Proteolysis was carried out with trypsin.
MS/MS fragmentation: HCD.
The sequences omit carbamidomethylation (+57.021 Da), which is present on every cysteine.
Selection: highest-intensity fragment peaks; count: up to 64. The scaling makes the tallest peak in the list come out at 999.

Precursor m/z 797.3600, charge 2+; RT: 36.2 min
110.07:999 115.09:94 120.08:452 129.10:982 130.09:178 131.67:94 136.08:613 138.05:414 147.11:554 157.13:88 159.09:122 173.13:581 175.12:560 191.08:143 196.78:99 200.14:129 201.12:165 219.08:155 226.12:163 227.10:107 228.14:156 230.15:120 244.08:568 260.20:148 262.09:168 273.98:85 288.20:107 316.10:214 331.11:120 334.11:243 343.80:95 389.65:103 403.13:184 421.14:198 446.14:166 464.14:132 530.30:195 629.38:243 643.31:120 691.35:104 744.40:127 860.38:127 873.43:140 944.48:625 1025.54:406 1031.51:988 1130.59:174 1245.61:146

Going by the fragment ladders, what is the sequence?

Precursor m/z 797.3600, charge 2+, neutral mass 1592.705 Da.

Starting from water plus a proton (19.018), the y series reads from the C-terminus:
y1 175.12: +156.10 = R
y2 288.20: +113.08 = L/I
y4 530.30: +242.10 = a gap that could be N + Q
y5 629.38: +99.08 = V
y6 744.40: +115.02 = D
y7 873.43: +129.03 = E
y8 944.48: +71.05 = A
y9 1031.51: +87.03 = S
y10 1130.59: +99.08 = V
y11 1245.61: +115.02 = D
Remaining mass between the last y ion and MH+: 348.10 = a gap (residues unknown)

Take a proton (1.007) as the start and read the b series from the N-terminus:
b2 262.09: +261.08 = a gap that could be C(+57.02) + T, or M(+15.99) + N
b4 464.14: +202.05 = a gap that could be D + S

Across the two ladders, b 262.09 to the complement of y 1245.61: 87.02 = S

From these steps alone: <261.08>SDVSAEDV<242.10>LR. L stands for leucine or isoleucine, which have the same mass.

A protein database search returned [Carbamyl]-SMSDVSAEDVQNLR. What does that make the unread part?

[Carbamyl]-SM weighs 261.078, for the gap of 261.08.
QN weighs 242.102, for the gap of 242.10.
Its calculated mass is 1592.710 Da, and the precursor gives 1592.705.

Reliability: confident
Identified fragments: {"1031.51": "y9", "944.48": "y8", "244.08": "b2-H2O", "175.12": "y1", "629.38": "y5", "334.11": "internal MSD", "316.10": "internal MSD-H2O", "530.30": "y4", "1130.59": "y10", "262.09": "b2", "446.14": "b4-H2O", "1245.61": "y11", "873.43": "y7", "464.14": "b4", "744.40": "y6", "331.11": "b3-H2O", "288.20": "y2"}